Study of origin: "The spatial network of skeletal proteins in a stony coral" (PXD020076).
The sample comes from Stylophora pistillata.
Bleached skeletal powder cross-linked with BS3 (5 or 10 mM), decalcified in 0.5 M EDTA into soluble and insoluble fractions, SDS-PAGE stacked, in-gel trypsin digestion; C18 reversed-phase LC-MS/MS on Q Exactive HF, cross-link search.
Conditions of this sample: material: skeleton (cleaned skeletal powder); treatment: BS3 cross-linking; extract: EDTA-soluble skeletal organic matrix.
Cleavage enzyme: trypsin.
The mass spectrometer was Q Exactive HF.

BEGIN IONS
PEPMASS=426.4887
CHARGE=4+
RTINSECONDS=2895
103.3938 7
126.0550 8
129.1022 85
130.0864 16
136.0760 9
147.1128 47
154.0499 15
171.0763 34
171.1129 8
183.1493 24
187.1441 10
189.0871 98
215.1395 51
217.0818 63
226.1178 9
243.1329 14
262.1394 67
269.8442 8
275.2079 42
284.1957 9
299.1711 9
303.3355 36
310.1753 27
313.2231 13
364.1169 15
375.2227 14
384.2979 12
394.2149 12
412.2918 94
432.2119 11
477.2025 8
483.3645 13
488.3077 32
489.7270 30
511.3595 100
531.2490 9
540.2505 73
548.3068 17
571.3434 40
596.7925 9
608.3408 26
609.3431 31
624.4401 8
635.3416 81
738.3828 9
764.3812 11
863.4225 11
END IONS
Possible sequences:
1. KALVVITDNNSGTDKK [99%]
Modifications: none
Molecular formula: C72H127N21O26
Theoretical neutral mass: 1701.9261 Da
Error: -0.2 ppm
Bond coverage: 10 of 15
From protein: Hemicentin-like protein (g11674, M1HHN9)
Protein positions: 385-400
Observed mass: 1701.926 Da
Labelled peaks:
- y1, 147.11
- y2, 275.21
- y5, 548.31
- y6, 635.34
- y8, 863.42
- y8^2, 432.21
- y9^2, 489.73
- y10^2, 540.25
- y11^2, 596.79
- b3, 313.22
- b4, 412.29
- b5, 511.36
- b6, 624.44
- y1-H2O, 129.10
- y1-NH3, 130.09
- y10-H2O^2, 531.25
- a4, 384.30
- a5, 483.36
- int IT-CO, 187.14
- int TD-CO, 189.09
- int IT, 215.14
- int TD, 217.08
- int ALV, 284.20